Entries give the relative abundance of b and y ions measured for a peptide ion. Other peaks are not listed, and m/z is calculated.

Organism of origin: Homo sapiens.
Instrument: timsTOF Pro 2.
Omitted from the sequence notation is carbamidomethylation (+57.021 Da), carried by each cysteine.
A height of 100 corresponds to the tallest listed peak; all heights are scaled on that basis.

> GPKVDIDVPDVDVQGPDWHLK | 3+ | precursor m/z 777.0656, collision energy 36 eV
260.197	42	y2
363.195	41	b7^2
382.245	41	b4
397.256	33	y3
398.211	23	y6^2
426.722	26	y7^2
490.751	96	y8^2
497.272	43	b5
518.769	20	b10^2
540.285	55	y9^2
568.303	42	b11^2
583.335	44	y4
597.799	57	y10^2
610.356	18	b6
625.817	80	b12^2
647.333	25	y11^2
675.351	35	b13^2
725.383	66	b7
753.373	20	y13^2
795.415	9	y6
824.451	100	b8
852.436	51	y7
916.963	22	y16^2
921.504	36	b9
974.476	28	y17^2
980.495	9	y8
1036.531	9	b10
1079.563	20	y9
1092.042	18	b20^2
1194.590	18	y10
1250.626	56	b12
1293.659	9	y11
1349.695	36	b13
1408.686	19	y12
1505.738	43	y13
1534.775	11	b15

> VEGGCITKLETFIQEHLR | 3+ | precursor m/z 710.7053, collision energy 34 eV
229.118	62	b2
286.140	72	b3
288.203	41	y2
503.192	100	b5
522.285	52	y8^2
616.276	17	b6
682.363	84	y5
795.447	38	y6
814.462	40	y13^2
942.516	19	y7
951.499	43	y16^2

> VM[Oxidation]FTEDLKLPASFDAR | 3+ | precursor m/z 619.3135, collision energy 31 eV
246.156	75	y2
247.111	18	b2
361.183	73	y3
382.190	100	y7^2
595.283	24	y5
616.835	58	y11^2
666.321	43	y6
739.297	11	b6
763.373	65	y7
805.415	8	y14^2
876.457	10	y8
1004.552	25	y9
1117.636	30	y10
1232.663	18	y11

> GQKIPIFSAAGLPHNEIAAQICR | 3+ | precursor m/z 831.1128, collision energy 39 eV
314.182	26	b3
335.150	36	y2
427.266	100	b4
535.803	15	b11^2
576.292	50	y4
637.403	13	b6
647.329	26	y5
654.828	25	y11^2
711.370	41	y12^2
718.366	33	y6
739.880	25	y13^2
810.917	26	y15^2
830.944	24	b16^2
831.451	51	y7
854.433	23	y16^2
871.504	13	b8
887.486	27	b17^2
927.968	6	y17^2
942.541	7	b9
960.493	6	y8
984.510	26	y18^2
1033.036	50	y19^2
1074.536	19	y9
1089.578	22	y20^2
1153.625	14	y21^2
1183.683	19	b12
1211.595	5	y10
1308.648	40	y11
1421.732	22	y12
1478.753	11	y13
1549.790	5	y14
1620.828	6	y15

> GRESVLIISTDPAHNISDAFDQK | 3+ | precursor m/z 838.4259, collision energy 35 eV
275.171	26	y2
390.198	96	y3
478.282	84	b9^2
529.273	10	b5
537.267	12	y4
586.320	46	b11^2
587.778	100	y10^2
608.304	85	y5
634.846	66	b12^2
642.357	61	b6
671.823	41	y12^2
729.336	35	y13^2
738.894	32	b14^2
755.441	61	b7
779.860	34	y14^2
795.915	19	b15^2
810.363	8	y7
868.525	20	b8
879.918	8	y16^2
923.447	11	y8
953.487	55	b18^2
989.005	20	b19^2
1037.490	27	y9
1062.540	35	b20^2
1120.053	43	b21^2
1171.632	21	b11
1174.549	10	y10
1184.082	8	b22^2
1339.722	18	b13
1342.639	44	y12
1476.781	8	b14

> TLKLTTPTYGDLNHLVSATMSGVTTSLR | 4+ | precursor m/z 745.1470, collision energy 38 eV
343.234	15	b3
375.235	28	y3
456.318	23	b4
476.283	12	y4
510.292	27	b9^2
557.366	31	b5
577.330	100	y5
658.413	17	b6
676.399	19	y6
733.420	29	y7
778.409	26	b14^2
820.452	43	y8
834.951	32	b15^2
856.514	12	b8
884.486	11	b16^2
951.491	9	y18^2
951.493	9	y9
963.520	14	b18^2
980.002	21	y19^2
1052.541	13	y10
1061.533	15	y20^2
1309.678	14	y13
1559.821	25	y15

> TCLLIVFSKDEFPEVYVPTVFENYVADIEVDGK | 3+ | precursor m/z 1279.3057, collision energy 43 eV
319.161	65	y3
418.230	45	y4
547.272	65	y5
589.318	28	b10^2
601.338	52	b5
660.356	31	y6
775.383	27	y7
846.420	66	y8
847.475	12	b7
889.955	87	b15^2
898.441	100	y16^2
947.975	58	y17^2
971.487	55	b16^2
1021.021	62	b17^2
1029.507	65	y18^2
1169.606	49	b20^2
1192.089	72	y21^2
1222.595	33	y11
1351.638	44	y12
1453.740	44	b12
1498.706	53	y13

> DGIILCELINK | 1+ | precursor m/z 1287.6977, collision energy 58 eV
399.224	19	b4
672.339	34	b6
776.397	100	y6
801.381	17	b7
889.481	16	y7
914.465	16	b8
1002.565	62	y8
1027.549	95	b9
1172.671	44	y10

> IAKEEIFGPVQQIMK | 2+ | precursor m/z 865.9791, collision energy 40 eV
313.223	21	b3
442.266	30	b4
519.296	31	y4
571.309	100	b5
647.354	36	y5
684.393	41	b6
831.461	24	b7
843.476	37	y7
888.483	11	b8
900.497	44	y8
1047.566	51	y9
1084.604	19	b10
1160.650	11	y10
1212.662	41	b11
1289.692	10	y11
1418.735	49	y12

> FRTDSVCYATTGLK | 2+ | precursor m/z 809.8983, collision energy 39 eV
317.218	21	y3
520.251	34	b4
607.283	54	b5
1029.446	16	b8
1100.483	19	b9
1201.531	100	b10
1315.620	16	y12

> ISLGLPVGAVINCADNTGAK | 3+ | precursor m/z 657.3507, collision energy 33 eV
371.229	31	b4
605.289	100	y6
676.326	77	y7
743.870	34	y15^2
836.357	60	y8
950.400	29	y9
1063.484	31	y10
1290.611	29	y13

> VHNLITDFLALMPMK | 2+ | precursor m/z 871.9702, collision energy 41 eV
237.135	39	b2
278.153	28	y2
351.178	82	b3
375.206	100	y3
464.262	56	b4
506.247	36	y4
577.346	61	b5
619.331	7	y5
678.393	48	b6
690.368	41	y6
793.420	21	b7
803.452	37	y7
940.489	17	b8
950.520	7	y8
1053.573	13	b9
1065.547	41	y9
1124.610	44	b10
1166.595	36	y10
1237.694	7	b11
1279.679	24	y11
1368.734	14	b12
1392.763	7	y12
1506.806	32	y13

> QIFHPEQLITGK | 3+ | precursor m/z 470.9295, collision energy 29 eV
147.113	47	y1
204.134	55	y2
242.150	15	b2
305.182	100	y3
389.218	9	b3
418.266	78	y4
443.256	43	y8^2
497.261	10	b8^2
511.785	16	y9^2
531.350	77	y5
585.319	16	y10^2
623.330	21	b5
659.409	39	y6
752.373	42	b6
788.451	15	y7
885.504	29	y8
993.515	13	b8

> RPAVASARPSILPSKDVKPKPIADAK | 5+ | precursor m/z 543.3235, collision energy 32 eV
218.150	11	y2
333.177	27	y3
404.214	22	y4
405.241	42	b8^2
424.267	25	b4
484.300	32	y9^2
495.304	12	b5
497.283	100	b10^2
517.298	18	y5
533.835	42	y10^2
553.825	62	b11^2
582.336	5	b6
610.367	50	b12^2
614.351	27	y6
653.373	18	b7
655.396	16	y12^2
658.893	22	b13^2
742.446	15	y7
809.474	19	b8
823.970	12	b16^2
839.499	6	y8
906.527	11	b9
937.552	19	b18^2
993.559	6	b10
1109.650	11	y21^2
1219.727	20	b12